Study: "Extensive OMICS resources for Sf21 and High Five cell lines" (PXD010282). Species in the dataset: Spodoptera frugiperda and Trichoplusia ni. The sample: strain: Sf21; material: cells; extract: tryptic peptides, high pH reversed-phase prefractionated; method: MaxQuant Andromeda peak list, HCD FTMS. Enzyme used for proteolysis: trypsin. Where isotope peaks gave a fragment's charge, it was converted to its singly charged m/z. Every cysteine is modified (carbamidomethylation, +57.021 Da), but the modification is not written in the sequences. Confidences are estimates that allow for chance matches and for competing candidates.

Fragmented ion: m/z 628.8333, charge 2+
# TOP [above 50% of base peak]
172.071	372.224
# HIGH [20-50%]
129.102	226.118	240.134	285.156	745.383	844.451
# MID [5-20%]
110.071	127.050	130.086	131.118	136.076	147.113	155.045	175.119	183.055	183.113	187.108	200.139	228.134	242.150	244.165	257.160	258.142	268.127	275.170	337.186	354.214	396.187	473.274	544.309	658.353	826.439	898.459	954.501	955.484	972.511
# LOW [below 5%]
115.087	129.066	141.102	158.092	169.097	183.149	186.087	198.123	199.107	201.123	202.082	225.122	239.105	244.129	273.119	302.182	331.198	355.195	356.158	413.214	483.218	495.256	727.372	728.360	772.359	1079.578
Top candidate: GNIQVSNATPQK (prob. 99%)
Precursor error: -0.0 ppm
Bonds covered: 10 of 11
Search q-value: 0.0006
Measured neutral mass: 1255.652 Da
Residues whose order the peaks leave open: G1-N2
Identified fragments: 147.113 y1; 275.170 y2; 372.224 y3; 473.274 y4; 544.309 y5; 658.353 y6; 745.383 y7; 844.451 y8; 972.511 y9; 172.071 b2; 285.156 b3; 413.214 b4; 129.102 y1-H2O; 130.086 y1-NH3; 258.142 y2-NH3; 354.214 y3-H2O; 355.195 y3-NH3; 727.372 y7-H2O; 728.360 y7-NH3; 826.439 y8-H2O; 954.501 y9-H2O; 955.484 y9-NH3; 155.045 b2-NH3; 268.127 b3-NH3; 396.187 b4-NH3; 495.256 b5-NH3; 257.160 a3; 158.092 internal NA-CO; 169.097 internal VS-H2O; 186.087 internal NA; 187.108 internal VS; 198.123 internal PQ-CO; 199.107 internal TP; 200.139 internal NI-CO; 202.082 internal SN; 226.118 internal PQ; 228.134 internal NI; 242.150 internal IQ; 273.119 internal SNA